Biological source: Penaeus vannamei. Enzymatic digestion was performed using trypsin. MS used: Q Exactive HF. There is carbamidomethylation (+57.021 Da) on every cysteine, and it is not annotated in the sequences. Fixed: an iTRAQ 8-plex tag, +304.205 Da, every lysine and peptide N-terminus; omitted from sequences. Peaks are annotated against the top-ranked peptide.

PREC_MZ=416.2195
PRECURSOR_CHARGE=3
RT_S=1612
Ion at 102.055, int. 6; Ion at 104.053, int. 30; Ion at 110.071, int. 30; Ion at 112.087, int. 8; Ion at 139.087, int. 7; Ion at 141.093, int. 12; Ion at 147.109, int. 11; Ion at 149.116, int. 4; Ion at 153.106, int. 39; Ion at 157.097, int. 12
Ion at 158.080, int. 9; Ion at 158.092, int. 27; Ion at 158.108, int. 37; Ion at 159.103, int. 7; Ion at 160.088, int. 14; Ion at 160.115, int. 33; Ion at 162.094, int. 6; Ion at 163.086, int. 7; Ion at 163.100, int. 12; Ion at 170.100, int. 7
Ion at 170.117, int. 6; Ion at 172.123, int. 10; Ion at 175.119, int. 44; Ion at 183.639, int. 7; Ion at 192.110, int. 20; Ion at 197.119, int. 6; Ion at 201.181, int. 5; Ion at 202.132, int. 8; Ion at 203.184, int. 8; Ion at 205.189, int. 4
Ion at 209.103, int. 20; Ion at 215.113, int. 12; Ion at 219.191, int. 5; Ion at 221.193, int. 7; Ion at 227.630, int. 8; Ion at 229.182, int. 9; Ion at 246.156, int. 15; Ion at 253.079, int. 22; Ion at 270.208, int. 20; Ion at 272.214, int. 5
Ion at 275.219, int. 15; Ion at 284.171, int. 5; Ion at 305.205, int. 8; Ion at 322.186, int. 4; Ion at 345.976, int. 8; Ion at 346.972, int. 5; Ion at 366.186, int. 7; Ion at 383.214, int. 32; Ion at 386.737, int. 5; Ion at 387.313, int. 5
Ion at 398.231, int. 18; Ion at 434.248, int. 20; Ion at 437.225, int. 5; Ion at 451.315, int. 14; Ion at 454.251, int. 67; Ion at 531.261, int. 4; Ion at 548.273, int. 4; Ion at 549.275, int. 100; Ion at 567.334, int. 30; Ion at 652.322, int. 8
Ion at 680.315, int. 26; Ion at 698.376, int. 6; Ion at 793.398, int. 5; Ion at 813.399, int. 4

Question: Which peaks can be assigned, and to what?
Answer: E immonium = 102.06, M immonium = 104.05, H immonium = 110.07, R-NH3 immonium = 112.09, y1-NH3 = 158.09, y1 = 175.12, y3++ = 192.11, int AH = 209.10, y4++ = 227.63, y2 = 246.16, y5++ = 284.17, int LAH = 322.19, y3-NH3 = 366.19, y3 = 383.21, b1 = 434.25, y4-NH3 = 437.23, y4 = 454.25, b2 = 549.28, y5 = 567.33, a3 = 652.32, b3 = 680.32, y6 = 698.38, b4 = 793.40, y7 = 813.40

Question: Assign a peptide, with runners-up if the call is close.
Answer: EDMLAHAR
Chance of being right: 99%

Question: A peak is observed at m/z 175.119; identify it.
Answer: m/z 175.119: y1, the last residue (R), charge 1+.

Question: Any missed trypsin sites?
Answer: None.

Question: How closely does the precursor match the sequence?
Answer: The mass error is -6.1 ppm, as the calculated m/z is 416.2220.

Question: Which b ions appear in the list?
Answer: b1, b2, b3 and b4.